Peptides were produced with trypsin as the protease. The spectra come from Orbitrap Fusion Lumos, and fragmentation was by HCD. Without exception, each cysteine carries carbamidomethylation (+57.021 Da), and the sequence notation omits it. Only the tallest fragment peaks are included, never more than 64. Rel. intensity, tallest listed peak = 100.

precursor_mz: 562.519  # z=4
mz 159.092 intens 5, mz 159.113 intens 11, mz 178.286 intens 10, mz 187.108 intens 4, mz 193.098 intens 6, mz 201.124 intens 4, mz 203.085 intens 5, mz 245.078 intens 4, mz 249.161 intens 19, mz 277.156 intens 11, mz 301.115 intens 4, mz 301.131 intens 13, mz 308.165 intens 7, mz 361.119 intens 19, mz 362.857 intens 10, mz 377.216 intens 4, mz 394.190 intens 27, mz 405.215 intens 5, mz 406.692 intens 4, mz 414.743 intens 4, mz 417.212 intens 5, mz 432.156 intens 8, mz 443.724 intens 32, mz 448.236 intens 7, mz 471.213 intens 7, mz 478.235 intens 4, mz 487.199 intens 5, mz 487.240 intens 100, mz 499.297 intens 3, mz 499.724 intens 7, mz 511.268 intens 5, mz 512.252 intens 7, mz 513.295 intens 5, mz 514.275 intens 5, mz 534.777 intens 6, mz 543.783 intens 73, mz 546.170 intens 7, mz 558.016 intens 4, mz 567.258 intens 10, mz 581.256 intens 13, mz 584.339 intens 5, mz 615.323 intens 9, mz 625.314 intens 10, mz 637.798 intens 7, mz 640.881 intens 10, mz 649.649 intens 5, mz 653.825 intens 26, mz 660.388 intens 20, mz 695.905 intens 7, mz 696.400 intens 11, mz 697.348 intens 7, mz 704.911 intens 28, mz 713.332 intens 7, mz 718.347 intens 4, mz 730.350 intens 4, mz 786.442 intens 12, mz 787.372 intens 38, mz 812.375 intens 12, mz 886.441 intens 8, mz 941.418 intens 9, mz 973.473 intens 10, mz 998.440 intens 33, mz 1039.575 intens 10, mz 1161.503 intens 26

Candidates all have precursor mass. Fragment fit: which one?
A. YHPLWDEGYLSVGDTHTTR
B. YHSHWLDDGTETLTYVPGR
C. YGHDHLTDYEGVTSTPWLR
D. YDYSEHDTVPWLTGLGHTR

Candidate A. Series b and y, matched ions: 30 for A, 2 for B, 0 for C and 0 for D.

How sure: 0.99
Fragment matches:
ion	m/z
y9++	487.240
y10++	543.783
y7	787.372
b8	998.440
y8++	443.724
y7++	394.190
b9	1161.503
y12++	653.825
b2	301.131
b9++	581.256
b6	812.375
internal SV-CO	159.113
y9	973.473
y11++	625.314
y10+++	362.857
y5	615.323
b7	941.418
y8	886.441
b7++	471.213
b8++	499.724
internal PLWD	512.252
b5	697.348
b10++	637.798
y5++	308.165
y10-H2O++	534.777
b4	511.268
y11+++	417.212
y17+++	649.649
immonium W	159.092
y4	514.275
y13++	718.347
y9-H2O++	478.235
y6	730.350
internal SV	187.108
b6++	406.692
p-H2O++++	558.016
internal DE	245.078
internal LS	201.124
y3	377.216
Probable second peptide in the scan: IYQLKPNPAVLICR (3+), giving b2 277.156, b3 405.215, y3 448.236, y5 660.388, y9 1039.575